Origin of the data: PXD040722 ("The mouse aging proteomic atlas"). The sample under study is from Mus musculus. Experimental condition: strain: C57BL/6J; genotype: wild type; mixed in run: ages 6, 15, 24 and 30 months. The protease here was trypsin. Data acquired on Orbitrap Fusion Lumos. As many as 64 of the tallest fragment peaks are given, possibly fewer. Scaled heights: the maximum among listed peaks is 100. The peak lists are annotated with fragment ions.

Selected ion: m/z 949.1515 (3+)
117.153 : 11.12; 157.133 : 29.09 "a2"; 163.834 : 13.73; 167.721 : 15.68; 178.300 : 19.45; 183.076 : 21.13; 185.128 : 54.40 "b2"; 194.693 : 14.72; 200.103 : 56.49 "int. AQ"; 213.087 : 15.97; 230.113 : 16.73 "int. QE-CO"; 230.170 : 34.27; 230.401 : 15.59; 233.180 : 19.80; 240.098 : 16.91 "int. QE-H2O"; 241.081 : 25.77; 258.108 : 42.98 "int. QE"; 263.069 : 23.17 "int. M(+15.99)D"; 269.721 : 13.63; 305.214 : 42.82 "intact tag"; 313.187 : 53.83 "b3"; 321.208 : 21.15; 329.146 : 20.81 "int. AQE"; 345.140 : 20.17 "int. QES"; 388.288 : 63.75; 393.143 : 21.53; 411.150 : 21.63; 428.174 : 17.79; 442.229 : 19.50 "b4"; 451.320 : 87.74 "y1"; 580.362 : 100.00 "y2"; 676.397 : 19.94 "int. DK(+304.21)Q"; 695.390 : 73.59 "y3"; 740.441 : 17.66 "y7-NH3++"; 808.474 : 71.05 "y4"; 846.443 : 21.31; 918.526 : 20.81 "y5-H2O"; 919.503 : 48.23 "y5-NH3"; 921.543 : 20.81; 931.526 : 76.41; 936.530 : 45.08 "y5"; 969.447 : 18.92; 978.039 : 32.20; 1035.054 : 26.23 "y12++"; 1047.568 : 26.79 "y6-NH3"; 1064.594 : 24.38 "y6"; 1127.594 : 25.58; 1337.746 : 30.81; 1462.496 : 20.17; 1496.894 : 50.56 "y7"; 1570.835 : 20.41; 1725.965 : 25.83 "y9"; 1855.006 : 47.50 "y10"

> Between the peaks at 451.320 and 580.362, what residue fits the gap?
The two peaks differ by 129.042; this matches glutamate (E), residue mass 129.043.

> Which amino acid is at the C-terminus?
Lysine (K)

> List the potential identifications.
LAQESTM(+15.99)DVENDK(+304.21)QQLDEK(+304.21)
Est. probability: 99%

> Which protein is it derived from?
Myosin-1 (Myh1, Q5SX40), residues 1068 to 1086.

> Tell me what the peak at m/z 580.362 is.
The peak at m/z 580.362 comes from y2, that is, the last 2 residues (EK), charge 1+.

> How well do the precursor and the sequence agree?
The calculated m/z is 949.1509, so the error is +0.7 ppm.